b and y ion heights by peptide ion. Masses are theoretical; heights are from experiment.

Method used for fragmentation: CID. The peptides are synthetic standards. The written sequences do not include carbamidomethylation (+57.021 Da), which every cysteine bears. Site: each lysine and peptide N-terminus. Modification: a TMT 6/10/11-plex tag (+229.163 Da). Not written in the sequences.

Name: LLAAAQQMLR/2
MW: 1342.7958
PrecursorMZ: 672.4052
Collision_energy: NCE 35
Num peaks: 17
288.203 3 y2
343.254 71 b1
373.703 1 y6++
419.243 4 y3
456.338 56 b2
527.375 51 b3
547.302 7 y4
598.413 81 b4
675.361 4 y5
746.398 28 y6
797.508 24 b6
817.435 51 y7
888.472 87 y8
925.567 23 b7
1001.556 100 y9
1056.607 18 b8
1169.691 15 b9

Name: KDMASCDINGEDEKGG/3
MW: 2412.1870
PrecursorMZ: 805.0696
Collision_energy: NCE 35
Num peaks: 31
351.731 17 b2++
417.251 3 b3++
452.770 4 b4++
490.319 7 y3
496.286 4 b5++
576.301 3 b6++
619.361 16 y4
631.807 1 y10++
633.815 100 b7++
690.357 24 b8++
702.455 6 b2
734.388 14 y5
747.378 37 b9++
755.338 9 y12++
775.889 11 b10++
833.496 1 b3
840.410 13 b11++
863.431 4 y6
897.924 25 b12++
904.533 4 b4
920.452 19 y7
962.445 4 b13++
991.565 1 b5
1034.495 19 y8
1147.579 14 y9
1262.606 3 y10
1266.622 3 b7
1379.706 2 b8
1422.637 1 y11
1509.669 1 y12
1711.746 3 y14

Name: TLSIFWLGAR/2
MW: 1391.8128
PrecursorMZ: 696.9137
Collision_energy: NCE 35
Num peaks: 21
246.156 2 y2
301.674 1 y5++
303.178 19 y3
331.218 45 b1
416.262 22 y4
431.750 1 y7++
444.302 32 b2
475.266 2 y8++
531.334 39 b3
531.808 18 y9++
602.341 28 y5
644.418 53 b4
749.409 42 y6
791.486 100 b5
862.493 27 y7
949.525 64 y8
977.566 46 b6
1062.609 51 y9
1090.650 30 b7
1147.671 17 b8
1218.708 23 b9

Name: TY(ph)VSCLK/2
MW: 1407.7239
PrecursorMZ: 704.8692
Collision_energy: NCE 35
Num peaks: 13
331.218 12 b1
376.276 96 y1
489.360 32 y2
539.764 2 y6++
574.248 11 b2
649.390 35 y3
673.316 100 b3
736.422 53 y4
760.348 9 b4
835.491 22 y5
920.379 9 b5
1033.463 60 b6
1078.521 30 y6